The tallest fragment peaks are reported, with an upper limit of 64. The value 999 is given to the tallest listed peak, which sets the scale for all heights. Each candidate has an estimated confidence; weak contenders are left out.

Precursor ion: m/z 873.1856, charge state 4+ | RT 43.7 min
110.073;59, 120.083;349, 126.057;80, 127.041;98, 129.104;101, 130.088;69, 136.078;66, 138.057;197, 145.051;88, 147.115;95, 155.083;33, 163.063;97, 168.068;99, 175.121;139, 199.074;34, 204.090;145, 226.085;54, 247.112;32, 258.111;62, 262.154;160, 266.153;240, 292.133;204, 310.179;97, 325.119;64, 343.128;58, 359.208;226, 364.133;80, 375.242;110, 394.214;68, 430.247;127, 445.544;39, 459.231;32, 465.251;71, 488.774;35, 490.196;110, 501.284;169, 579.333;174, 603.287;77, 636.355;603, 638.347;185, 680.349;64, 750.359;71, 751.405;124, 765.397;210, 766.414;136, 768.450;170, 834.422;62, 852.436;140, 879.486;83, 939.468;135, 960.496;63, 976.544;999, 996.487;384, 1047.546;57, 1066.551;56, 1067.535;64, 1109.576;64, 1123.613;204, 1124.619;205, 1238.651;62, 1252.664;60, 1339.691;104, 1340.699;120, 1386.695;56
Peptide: [+42.0106]-EKRHPNGKADDC[+57.0215]RRSGFPSEFPGALHAAPSR (90%)
Modifications: acetylation on the N-terminus and carbamidomethylation on C12; Monoisotopic mass: 3488.6869 Da; Precursor mass error: +7.6 ppm; Share of listed intensity explained: 40%; Backbone bonds with an ion: 11 of 30; Precursor neutral mass: 3488.713 Da; Order not shown by the fragments: E1-P18, G23-L25
Labelled peaks: 110.073: H immonium | 120.083: F immonium | 175.121: y1 | 262.154: y2 | 292.133: internal-SGF | 359.208: y3 | 430.247: y4 | 488.774: y10++ | 501.284: y5 | 638.347: y6 | 879.486: y9 | 976.544: y10 | 1123.613: y11 | 1124.619: y11 13C | 1252.664: y12 | 1339.691: y13 | 1340.699: y13 13C

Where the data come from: The analysed material came from Homo sapiens. Fragmented by HCD.